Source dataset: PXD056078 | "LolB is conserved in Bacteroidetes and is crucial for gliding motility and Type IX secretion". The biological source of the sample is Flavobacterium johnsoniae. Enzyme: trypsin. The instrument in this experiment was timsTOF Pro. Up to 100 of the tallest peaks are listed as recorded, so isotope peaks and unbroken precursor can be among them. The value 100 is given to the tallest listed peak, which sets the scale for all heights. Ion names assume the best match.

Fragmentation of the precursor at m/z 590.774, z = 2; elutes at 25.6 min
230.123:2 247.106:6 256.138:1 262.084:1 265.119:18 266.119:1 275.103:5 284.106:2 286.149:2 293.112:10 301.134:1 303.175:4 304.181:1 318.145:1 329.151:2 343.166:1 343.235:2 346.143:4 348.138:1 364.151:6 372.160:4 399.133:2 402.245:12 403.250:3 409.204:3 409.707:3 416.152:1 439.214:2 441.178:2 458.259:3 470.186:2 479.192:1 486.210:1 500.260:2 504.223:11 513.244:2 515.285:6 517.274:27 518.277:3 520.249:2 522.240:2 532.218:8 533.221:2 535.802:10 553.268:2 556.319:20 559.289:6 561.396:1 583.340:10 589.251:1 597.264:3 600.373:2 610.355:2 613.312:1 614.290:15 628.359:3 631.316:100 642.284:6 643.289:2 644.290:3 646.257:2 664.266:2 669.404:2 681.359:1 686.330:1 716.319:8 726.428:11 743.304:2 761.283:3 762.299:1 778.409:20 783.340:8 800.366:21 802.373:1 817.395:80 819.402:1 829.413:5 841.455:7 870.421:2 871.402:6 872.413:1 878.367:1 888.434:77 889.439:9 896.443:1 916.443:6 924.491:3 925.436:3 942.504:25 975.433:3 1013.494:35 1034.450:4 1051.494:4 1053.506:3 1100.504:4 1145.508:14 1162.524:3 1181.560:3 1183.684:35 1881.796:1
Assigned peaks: 303.175: y2 | 402.245: y3 | 517.274: y4 | 631.316: y5 | 817.395: y6 | 409.204: y6^2 | 888.434: y7 | 1051.494: y8 | 293.112: b2 | 364.151: b3 | 664.266: b5 | 878.367: b7 | 286.149: y2-NH3 | 613.312: y5-H2O | 614.290: y5-NH3 | 800.366: y6-NH3 | 870.421: y7-H2O | 871.402: y7-NH3 | 275.103: b2-H2O | 346.143: b3-H2O | 532.218: b4-H2O | 646.257: b5-H2O | 761.283: b6-H2O | 265.119: a2 | 304.181: y2 M+1 | 403.250: y3 M+1 | 518.277: y4 M+1 | 533.221: b4-H2O M+1 | 872.413: y7-NH3 M+1 | 889.439: y7 M+1
Ranking: {"EYAWNDVQR": 0.99}
Modifications: none
Molecular formula: C52H73N15O17
Calculated monoisotopic mass: 1179.5309 Da
Bond coverage: 7 of 8
Protein match: DNA gyrase subunit B (gyrB, A0A1M7C1Y7)
Protein positions: 558-566
Precursor neutral mass: 1179.533 Da
Order not fixed by the main ion series: Q8-R9